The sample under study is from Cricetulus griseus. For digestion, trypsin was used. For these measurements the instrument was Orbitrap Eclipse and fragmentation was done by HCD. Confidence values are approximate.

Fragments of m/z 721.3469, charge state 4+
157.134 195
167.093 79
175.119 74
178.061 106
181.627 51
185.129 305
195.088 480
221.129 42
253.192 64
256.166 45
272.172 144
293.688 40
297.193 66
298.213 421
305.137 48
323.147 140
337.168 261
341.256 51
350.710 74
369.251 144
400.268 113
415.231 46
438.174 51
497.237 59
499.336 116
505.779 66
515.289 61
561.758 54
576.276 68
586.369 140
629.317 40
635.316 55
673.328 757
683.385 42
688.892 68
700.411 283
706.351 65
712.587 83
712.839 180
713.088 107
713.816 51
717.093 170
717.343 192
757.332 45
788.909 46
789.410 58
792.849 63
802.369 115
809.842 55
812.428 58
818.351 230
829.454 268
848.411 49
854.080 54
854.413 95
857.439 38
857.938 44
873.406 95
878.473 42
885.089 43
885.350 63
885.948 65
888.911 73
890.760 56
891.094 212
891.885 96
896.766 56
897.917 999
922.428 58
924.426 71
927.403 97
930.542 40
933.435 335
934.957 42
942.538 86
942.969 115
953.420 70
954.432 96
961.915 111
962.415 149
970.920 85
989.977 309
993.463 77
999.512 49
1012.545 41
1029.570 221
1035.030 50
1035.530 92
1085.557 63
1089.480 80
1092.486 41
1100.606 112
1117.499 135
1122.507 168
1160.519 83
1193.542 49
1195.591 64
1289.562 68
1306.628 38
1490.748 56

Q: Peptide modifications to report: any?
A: Yes. Reportable: deamidation on N4.

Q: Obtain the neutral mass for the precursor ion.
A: Evaluating 4 × (m/z − 1.00728) gives 2881.358 Da.

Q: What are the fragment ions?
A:
mz,ion
167.093,a2
175.119,y1
195.088,b2
272.172,y2
293.688,y5^2
305.137,b3-H2O
323.147,b3
350.710,y6^2
400.268,y3
415.231,y7^2
438.174,b4
499.336,y4
515.289,y9^2
586.369,y5
683.385,y6-NH3
700.411,y6
717.093,parent-NH3^4
717.343,parent-NH3^4+i
788.909,y14^2
789.410,y14^2+i
809.842,b16-NH3^2
812.428,y7-NH3
818.351,b16^2
829.454,y7
854.080,y24^3
854.413,y24^3+i
857.439,y15^2
857.938,y15^2+i
885.350,b9
885.948,y16^2
891.885,b17^2
896.766,y25^3
927.403,b18^2
942.538,y8
942.969,y17^2
961.915,b19-H2O^2
962.415,b19-NH3^2
970.920,b19^2
999.512,y18^2
1012.545,y9-NH3
1029.570,y9
1035.030,y19^2
1035.530,y19^2+i
1085.557,y20^2
1100.606,y10

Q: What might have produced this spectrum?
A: {"GHQN[+0.9840]GSMTAINGHTNNFASLENSVKPR": 0.98}

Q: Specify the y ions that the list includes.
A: y1, y2, y3, y4, y5, y6, y7, y8, y9, y10, y14, y15, y16, y17, y18, y19, y20, y24 and y25.

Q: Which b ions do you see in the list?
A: b2, b3, b4, b9, b16, b17, b18 and b19.

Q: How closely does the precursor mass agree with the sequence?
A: Against the calculated m/z of 721.3454, the error is +2.1 ppm.

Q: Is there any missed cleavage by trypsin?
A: No, none.